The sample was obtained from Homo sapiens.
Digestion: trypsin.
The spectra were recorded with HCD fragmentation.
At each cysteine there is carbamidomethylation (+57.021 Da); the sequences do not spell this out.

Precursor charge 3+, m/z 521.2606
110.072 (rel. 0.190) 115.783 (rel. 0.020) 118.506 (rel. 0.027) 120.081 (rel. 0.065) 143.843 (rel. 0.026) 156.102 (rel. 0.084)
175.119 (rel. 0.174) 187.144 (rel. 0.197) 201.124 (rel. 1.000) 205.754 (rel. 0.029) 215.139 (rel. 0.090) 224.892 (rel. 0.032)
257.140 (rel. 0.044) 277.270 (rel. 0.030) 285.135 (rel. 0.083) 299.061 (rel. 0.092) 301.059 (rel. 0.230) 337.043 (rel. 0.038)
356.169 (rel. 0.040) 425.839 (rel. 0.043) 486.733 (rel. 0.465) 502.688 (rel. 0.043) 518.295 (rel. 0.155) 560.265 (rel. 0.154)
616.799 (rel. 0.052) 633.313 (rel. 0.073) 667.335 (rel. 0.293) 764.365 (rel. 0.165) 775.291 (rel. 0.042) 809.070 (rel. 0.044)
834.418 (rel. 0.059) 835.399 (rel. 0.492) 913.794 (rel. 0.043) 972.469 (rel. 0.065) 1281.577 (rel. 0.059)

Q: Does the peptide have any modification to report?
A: Yes; deamidation on Q12.

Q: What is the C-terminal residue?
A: Residue: arginine (R).

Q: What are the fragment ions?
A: 175.119 -> y(1)+ +R | 518.295 -> y(4)+ +TLQ[Deamidated] | 633.313 -> y(5)+ +D | 764.365 -> y(6)+ +M | 835.399 -> y(7)+ +A | 972.469 -> y(8)+ +H | 486.733 -> y(8)++ | 560.265 -> y(9)++ +F | 616.799 -> y(10)++ +L | 667.335 -> y(11)++ +T | 201.124 -> a(2)+ | 187.144 -> IT-CO internal | 215.139 -> IT internal | 257.140 -> FH-CO internal | 285.135 -> FH internal | 110.072 -> imm. H | 120.081 -> imm. F

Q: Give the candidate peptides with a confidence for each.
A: DITLFHAMDTLQ[Deamidated]R
Est. probability: 0.99
Not ruled out: n/a